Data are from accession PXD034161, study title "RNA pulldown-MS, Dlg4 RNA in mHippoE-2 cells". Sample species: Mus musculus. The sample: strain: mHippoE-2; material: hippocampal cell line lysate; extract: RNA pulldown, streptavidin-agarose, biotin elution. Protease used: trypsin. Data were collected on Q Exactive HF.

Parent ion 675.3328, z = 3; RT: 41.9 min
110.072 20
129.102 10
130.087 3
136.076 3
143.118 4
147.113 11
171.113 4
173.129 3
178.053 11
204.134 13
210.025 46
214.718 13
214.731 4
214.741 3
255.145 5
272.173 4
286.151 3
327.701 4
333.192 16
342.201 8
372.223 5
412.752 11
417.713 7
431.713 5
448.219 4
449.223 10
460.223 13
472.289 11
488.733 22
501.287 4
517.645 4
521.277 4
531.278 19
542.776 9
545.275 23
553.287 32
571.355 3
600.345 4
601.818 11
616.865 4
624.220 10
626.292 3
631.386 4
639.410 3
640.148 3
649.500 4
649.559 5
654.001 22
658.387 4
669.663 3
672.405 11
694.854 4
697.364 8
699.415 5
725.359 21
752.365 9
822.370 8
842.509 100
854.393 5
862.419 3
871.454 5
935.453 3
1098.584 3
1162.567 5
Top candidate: ERPENVHGGILADDM[Oxidation]GLGK
Assignment confidence: 99%
PTMs: oxidation on M15; Chemical formula: C84H138N26O30S; Monoisotopic mass: 2022.9793 Da; Bond coverage: 13 of 18; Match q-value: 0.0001; Organism: Mus musculus; Observed mass: 2022.977 Da
Ions assigned:
  147.11 y1
  204.13 y2
  521.28 y5
  822.37 y8
  935.45 y9
  553.29 y11²⁺
  286.15 b2
  626.29 b5
  725.36 b6
  862.42 b7
  431.71 b7²⁺
  460.22 b8²⁺
  488.73 b9²⁺
  545.28 b10²⁺
  601.82 b11²⁺
  694.85 b13²⁺
  752.37 b14²⁺
  854.39 b16²⁺
  129.10 y1-H2O
  130.09 y1-NH3
  871.45 y9-CH4SO
  1098.58 y12-CH4SO
  697.36 a6
  654.00 precursor-CH4SO³⁺
  669.66 precursor-NH3³⁺
  110.07 imm(H)